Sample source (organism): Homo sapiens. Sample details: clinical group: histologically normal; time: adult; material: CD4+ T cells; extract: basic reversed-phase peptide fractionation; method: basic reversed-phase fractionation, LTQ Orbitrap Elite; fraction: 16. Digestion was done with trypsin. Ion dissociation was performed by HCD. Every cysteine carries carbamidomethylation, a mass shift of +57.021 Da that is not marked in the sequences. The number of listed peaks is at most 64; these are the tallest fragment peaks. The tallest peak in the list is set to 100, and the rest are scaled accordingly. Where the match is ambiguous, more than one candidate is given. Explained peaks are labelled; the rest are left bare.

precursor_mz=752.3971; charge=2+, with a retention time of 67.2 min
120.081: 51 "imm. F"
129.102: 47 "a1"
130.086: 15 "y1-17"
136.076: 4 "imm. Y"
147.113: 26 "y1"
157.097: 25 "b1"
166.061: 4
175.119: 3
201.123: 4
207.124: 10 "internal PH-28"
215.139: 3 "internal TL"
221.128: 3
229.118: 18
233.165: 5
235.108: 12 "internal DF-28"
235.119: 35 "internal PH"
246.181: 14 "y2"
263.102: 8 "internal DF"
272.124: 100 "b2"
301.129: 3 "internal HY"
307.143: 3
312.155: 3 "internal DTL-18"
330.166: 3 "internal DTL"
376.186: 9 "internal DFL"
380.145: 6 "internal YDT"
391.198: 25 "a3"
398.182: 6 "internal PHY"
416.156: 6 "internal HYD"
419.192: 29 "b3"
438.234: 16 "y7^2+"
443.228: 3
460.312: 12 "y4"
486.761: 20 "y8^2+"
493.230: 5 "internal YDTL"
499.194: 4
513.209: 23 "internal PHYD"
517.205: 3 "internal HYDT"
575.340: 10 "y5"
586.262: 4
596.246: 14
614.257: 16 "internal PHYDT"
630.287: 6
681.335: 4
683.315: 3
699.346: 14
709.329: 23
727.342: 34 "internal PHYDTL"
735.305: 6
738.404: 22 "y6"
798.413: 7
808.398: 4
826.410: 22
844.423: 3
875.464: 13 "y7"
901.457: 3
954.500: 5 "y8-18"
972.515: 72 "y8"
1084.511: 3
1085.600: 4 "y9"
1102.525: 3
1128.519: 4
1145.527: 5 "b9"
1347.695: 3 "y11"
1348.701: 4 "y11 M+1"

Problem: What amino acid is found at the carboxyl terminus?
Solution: Lysine (K).

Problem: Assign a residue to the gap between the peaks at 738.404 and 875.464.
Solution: Spacing 137.060 -> histidine (H), residue mass 137.059.

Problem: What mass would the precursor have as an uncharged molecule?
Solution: 1502.780 Da, calculated as (m/z − 1.00728) × 2.

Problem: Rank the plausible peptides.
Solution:
* [Carbamyl]-IDFLPHYDTLVK	confident

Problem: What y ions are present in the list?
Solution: y1, y2, y4, y5, y6, y7, y8, y9 and y11.

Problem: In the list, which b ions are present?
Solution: b1, b2, b3 and b9.

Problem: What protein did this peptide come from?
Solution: Structural maintenance of chromosomes flexible hinge domain-containing protein 1 (SMCHD1, A6NHR9), residues 115 to 126.

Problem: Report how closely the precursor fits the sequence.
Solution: The calculated m/z equals 752.3957; accordingly, the error equals +1.8 ppm.